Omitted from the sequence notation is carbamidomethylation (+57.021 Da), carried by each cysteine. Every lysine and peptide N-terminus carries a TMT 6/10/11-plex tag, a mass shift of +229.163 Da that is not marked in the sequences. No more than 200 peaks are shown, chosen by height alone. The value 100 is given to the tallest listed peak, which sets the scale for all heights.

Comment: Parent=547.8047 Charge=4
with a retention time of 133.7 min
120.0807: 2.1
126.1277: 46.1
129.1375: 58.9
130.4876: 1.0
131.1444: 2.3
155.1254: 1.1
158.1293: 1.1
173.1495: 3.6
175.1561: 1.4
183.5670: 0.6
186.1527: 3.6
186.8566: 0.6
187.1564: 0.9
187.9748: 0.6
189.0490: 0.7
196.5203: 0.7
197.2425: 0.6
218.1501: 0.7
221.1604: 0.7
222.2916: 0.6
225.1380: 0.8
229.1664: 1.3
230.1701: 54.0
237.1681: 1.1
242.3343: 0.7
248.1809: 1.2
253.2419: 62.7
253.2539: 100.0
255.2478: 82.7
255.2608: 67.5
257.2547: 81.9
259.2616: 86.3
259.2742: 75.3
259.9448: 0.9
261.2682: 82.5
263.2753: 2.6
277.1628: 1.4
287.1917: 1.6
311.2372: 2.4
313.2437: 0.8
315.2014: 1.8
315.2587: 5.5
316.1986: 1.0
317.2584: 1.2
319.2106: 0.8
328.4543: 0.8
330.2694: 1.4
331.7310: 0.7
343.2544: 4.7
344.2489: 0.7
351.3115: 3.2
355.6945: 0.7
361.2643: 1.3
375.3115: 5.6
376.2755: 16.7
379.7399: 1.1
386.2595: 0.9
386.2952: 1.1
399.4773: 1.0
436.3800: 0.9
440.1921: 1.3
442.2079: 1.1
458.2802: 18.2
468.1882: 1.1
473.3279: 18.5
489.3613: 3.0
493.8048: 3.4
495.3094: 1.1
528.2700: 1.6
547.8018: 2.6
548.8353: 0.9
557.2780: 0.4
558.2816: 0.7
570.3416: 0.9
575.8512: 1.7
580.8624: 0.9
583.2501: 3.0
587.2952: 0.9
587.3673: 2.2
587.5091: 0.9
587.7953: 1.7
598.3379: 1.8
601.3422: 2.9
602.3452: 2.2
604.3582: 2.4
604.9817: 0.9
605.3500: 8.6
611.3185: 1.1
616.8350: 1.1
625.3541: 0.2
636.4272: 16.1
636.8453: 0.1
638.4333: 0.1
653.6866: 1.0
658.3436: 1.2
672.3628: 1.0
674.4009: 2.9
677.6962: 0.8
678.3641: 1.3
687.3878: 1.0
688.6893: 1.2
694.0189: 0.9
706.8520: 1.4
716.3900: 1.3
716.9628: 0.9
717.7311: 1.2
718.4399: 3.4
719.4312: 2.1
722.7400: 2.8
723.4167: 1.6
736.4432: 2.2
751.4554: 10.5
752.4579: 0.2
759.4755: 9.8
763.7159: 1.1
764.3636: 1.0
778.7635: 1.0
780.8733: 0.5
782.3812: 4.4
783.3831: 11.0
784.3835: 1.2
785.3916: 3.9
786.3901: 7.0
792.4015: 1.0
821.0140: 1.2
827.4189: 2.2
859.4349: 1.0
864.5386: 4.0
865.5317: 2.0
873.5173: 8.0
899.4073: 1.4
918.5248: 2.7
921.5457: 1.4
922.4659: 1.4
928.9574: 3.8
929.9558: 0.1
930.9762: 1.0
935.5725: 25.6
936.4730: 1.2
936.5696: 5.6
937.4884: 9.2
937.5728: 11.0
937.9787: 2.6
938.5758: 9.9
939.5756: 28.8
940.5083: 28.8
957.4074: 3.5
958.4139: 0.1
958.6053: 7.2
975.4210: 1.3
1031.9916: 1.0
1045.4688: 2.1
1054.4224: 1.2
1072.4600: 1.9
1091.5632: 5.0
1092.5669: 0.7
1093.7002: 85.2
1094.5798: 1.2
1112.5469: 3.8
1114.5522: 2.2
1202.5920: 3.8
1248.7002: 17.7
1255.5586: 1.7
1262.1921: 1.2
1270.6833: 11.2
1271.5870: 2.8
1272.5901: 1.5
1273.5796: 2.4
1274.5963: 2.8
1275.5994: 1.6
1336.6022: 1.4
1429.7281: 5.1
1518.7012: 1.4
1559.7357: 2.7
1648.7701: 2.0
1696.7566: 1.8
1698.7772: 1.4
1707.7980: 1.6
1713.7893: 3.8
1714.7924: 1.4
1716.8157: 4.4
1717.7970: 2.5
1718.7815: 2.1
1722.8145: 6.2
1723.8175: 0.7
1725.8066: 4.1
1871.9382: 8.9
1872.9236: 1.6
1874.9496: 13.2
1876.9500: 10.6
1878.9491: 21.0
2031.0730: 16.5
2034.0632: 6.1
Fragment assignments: {"120.08": "immonium F", "126.13": "reporter", "129.14": "reporter", "131.14": "reporter", "230.17": "intact tag", "237.17": "y2²⁺", "287.19": "b1", "376.28": "y1", "473.33": "y2", "493.80": "b5²⁺", "528.27": "y7²⁺", "547.80": "p⁴⁺", "570.34": "y3-NH3", "587.37": "y3", "658.34": "y9²⁺", "674.40": "y4", "706.85": "y10-NH3²⁺", "759.48": "b3", "764.36": "y11-NH3²⁺", "873.52": "b4", "918.52": "y6", "1202.59": "y8", "1270.68": "b7", "1429.73": "y10"}
Candidate peptides:
1) GKDNLFDLMSNPK + a sodium ion in place of a proton (+21.982 Da) (site open)	40%
Neutral mass: 2187.190 Da

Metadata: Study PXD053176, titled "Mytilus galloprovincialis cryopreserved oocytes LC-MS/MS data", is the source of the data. Sample organism: Mytilus galloprovincialis. Proteins were cut into peptides with trypsin. The instrument was LTQ Orbitrap Elite.